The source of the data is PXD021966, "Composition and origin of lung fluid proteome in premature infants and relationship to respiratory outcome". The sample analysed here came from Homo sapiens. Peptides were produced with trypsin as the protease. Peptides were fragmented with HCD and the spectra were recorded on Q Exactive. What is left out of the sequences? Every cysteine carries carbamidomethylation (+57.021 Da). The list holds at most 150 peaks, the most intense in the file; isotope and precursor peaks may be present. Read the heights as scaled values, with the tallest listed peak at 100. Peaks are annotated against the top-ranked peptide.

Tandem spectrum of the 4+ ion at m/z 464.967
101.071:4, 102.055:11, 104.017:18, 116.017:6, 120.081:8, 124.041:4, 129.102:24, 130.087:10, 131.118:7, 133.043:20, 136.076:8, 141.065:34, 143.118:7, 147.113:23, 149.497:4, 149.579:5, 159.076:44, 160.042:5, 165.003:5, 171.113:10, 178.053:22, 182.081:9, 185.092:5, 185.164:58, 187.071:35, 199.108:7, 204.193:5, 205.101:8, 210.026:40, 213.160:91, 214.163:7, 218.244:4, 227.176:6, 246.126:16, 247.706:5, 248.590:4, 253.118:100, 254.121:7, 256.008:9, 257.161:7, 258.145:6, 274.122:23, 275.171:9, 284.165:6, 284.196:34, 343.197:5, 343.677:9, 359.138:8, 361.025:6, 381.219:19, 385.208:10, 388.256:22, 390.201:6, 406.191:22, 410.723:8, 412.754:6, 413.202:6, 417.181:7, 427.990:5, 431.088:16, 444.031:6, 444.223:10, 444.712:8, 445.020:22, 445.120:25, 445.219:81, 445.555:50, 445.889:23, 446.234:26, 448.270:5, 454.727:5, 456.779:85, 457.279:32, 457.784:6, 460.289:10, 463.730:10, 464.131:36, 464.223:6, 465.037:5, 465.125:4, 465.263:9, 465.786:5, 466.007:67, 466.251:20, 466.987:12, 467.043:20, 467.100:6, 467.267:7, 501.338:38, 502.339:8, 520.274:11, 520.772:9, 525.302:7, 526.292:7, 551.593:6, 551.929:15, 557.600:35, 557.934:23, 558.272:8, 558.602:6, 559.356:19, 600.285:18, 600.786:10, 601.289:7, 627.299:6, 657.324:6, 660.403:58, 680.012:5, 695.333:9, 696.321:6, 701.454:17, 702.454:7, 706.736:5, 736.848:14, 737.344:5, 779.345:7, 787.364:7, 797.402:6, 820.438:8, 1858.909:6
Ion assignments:
- y1 +K, 147.113
- y3 +PH, 381.219
- y6 +QCK, 797.402
- y8^2 +IE, 520.274
- y9^2 +C, 600.285
- y11^2 +CL, 736.848
- y12^2 +T, 787.364
- y13^3 +P, 557.600
- b2 +GE, 187.071
- y1-18, 129.102
- y1-17, 130.087
- y7-18^2, 454.727
- a2, 159.076
- imm Q, 101.071
- imm E, 102.055
- imm C(cam), 133.043
- y8^2 isotope, 520.772
- y13^3 isotope, 557.934
- y13^3 2nd isotope, 558.272
- y13^3 3rd isotope, 558.602
- y9^2 isotope, 600.786
- y9^2 2nd isotope, 601.289
- y11^2 isotope, 737.344
Candidate: GEPTCLCIEQCKPHK, probability 0.90
Mods: only the fixed ones
Elemental formula: C76H125N23O25S3
Monoisotopic mass: 1855.8379 Da
Organism: Homo sapiens
Order not fixed by the main ion series: G1-E2, C5-L6, I8-E9, Q10-K12, P13-H14